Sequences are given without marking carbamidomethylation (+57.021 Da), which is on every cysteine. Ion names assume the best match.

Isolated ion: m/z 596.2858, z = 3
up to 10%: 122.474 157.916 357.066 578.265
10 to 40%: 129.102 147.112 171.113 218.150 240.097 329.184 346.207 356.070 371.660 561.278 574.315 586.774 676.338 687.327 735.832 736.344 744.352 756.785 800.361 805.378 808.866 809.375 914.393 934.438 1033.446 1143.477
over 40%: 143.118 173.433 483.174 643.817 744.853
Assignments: 147.112 y1 +K, 218.150 y2 +A, 346.207 y3 +Q, 574.315 y5 +ID, 1033.446 y9, 643.817 y11^2 +PR, 687.327 y12^2 +S, 744.352 y13^2 +N, 808.866 y14^2 +E, 171.113 b2 +GL, 129.102 y1-H2O, 329.184 y3-NH3, 586.774 y10-NH3^2, 735.832 y13-NH3^2, 800.361 y14-NH3^2, 143.118 a2, 744.853 y13^2 iso1
Best candidate: GLENSPRPSCDIDQAK (confident, 99%)
Modifications: only the fixed ones
Formula: C72H119N23O28S
Theoretical neutral mass: 1785.8316 Da
Error: +2.2 ppm
Intensity explained: 56%
Bond coverage: 9 of 15
Source protein: GI:13385330 (1700010I14Rik, Q7TPG0)
Observed mass: 1785.836 Da
Residues the ladder does not order: G1-L2, P6-R7, P8-D11, I12-D13

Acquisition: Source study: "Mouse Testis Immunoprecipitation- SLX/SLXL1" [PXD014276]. Sample from Mus musculus. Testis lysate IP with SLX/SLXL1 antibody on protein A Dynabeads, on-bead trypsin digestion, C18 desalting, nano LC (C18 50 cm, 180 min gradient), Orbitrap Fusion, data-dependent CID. Sample conditions: material: testis lysate; treatment: SLX/SLXL1 antibody immunoprecipitation. Digestion protease: trypsin. Fragmented by HCD.